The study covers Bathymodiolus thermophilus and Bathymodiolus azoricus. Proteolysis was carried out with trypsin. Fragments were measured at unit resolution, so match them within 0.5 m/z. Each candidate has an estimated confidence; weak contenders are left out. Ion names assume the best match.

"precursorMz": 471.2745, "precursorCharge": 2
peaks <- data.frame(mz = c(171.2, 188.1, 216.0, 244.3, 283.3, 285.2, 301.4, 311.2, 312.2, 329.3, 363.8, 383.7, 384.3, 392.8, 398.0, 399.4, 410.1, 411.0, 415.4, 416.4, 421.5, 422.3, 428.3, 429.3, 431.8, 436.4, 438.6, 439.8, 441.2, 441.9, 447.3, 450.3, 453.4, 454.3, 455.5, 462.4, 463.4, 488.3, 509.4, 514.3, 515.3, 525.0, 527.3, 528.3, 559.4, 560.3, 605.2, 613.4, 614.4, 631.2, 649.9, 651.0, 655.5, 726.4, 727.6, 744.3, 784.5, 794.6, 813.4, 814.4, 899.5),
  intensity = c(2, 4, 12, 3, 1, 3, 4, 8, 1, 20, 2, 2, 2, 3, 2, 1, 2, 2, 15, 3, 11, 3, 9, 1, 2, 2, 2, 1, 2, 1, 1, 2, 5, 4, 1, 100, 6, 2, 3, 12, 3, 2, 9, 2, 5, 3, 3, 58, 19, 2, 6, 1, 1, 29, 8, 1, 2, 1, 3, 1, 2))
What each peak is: 415.4 y4+, 514.3 y5+, 613.4 y6+, 726.4 y7+, 363.8 y7++, 216.0 b2+, 329.3 b3+, 428.3 b4+, 527.3 b5+, 311.2 b3-H2O+, 509.4 b5-H2O+, 188.1 a2+, 462.4 parent-H2O++, 416.4 y4+ 13C, 429.3 b4+ 13C, 515.3 y5+ 13C, 528.3 b5+ 13C, 614.4 y6+ 13C, 727.6 y7+ 13C
Top candidate: NTIVVPGNK [0.98]
Precursor error: +0.3 ppm
Backbone bonds with an ion: 4 of 8
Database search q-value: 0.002
Observed mass: 940.534 Da
Order not fixed by the main ion series: N1-T2, P6-K9